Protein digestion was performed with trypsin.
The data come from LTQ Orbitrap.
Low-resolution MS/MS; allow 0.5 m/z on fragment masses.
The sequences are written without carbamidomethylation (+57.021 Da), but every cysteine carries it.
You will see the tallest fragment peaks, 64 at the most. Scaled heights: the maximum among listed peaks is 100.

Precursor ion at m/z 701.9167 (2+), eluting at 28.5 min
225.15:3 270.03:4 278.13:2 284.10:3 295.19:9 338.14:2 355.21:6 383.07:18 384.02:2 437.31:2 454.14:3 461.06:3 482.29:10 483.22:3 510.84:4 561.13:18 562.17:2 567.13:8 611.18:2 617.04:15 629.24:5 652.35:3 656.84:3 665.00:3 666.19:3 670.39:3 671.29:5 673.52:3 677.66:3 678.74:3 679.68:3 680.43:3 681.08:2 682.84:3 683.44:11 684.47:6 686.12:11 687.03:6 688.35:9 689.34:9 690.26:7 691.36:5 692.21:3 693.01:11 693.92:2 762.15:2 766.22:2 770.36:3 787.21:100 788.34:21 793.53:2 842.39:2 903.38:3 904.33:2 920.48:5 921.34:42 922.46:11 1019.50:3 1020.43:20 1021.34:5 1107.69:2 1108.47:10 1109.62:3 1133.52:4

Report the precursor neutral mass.
With 1.00728 as the proton mass, (m/z − 1.00728) × 2 = 1401.819 Da.

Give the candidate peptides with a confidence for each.
VAVLVK[Label:13C(6)]PEHENR[Label:13C(6)] [99%]

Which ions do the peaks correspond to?
b(3) = 270.03, y(2) = 295.19, a(4) = 355.21, b(4) = 383.07, b(4) isotope = 384.02, a(5) = 454.14, b(5) = 482.29, b(5) isotope = 483.22, y(8)++ = 510.84, y(4) = 561.13, y(4) isotope = 562.17, y(9)++ = 567.13, y(10)++ = 617.04, y(11)++ = 652.35, parent-H2O++ = 693.01, y(6) = 787.21, y(6) isotope = 788.34, b(8) = 842.39, y(7)-H2O = 903.38, y(7) = 921.34, y(7) isotope = 922.46, y(8) = 1020.43, y(8) isotope = 1021.34, b(10) = 1108.47, b(10) isotope = 1109.62, y(9) = 1133.52

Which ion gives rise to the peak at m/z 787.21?
That peak, m/z 787.21, is y(6): the last 6 residues (PEHENR), charge 1+.

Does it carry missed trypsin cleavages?
The peptide contains none.